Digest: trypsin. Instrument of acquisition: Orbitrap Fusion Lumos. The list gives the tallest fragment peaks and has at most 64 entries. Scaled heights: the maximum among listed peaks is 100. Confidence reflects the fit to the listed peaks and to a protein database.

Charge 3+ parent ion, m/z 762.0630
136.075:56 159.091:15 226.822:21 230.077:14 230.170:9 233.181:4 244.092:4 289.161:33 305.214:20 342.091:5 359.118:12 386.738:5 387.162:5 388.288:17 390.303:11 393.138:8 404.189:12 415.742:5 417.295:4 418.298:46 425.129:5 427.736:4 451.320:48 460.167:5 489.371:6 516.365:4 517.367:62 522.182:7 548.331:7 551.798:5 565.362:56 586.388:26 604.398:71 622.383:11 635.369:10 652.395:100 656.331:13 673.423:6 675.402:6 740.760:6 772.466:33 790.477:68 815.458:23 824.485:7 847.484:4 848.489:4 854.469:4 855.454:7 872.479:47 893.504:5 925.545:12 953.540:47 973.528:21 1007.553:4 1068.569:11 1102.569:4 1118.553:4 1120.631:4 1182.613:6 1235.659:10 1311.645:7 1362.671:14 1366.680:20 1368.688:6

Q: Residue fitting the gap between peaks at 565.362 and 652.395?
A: The distance between the peaks is 87.033, which fits the residue mass of serine (S), 87.032.

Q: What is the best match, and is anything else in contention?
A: [TMTpro]-LVSWYDNETGYSNK[TMTpro]
Confidence in the match: 0.99

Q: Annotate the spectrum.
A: 136.075: immonium Y, 159.091: immonium W, 230.077: internal DN, 244.092: internal NE, 305.214: cleaved tag, 359.118: internal DNE, 390.303: a1+, 393.138: internal YDN, 418.298: b1+, 427.736: y5-H2O++, 451.320: y1+, 460.167: internal DNET, 489.371: a2+, 517.367: b2+, 522.182: internal YDNE, 548.331: y2-NH3+, 565.362: y2+, 586.388: b3-H2O+, 604.398: b3+, 635.369: y3-NH3+, 652.395: y3+, 772.466: b4-H2O+, 790.477: b4+, 815.458: y4+, 854.469: y5-H2O+, 855.454: y5-NH3+, 872.479: y5+, 925.545: a5+, 953.540: b5+, 973.528: y6+, 1068.569: b6+, 1102.569: y7+, 1182.613: b7+, 1311.645: b8+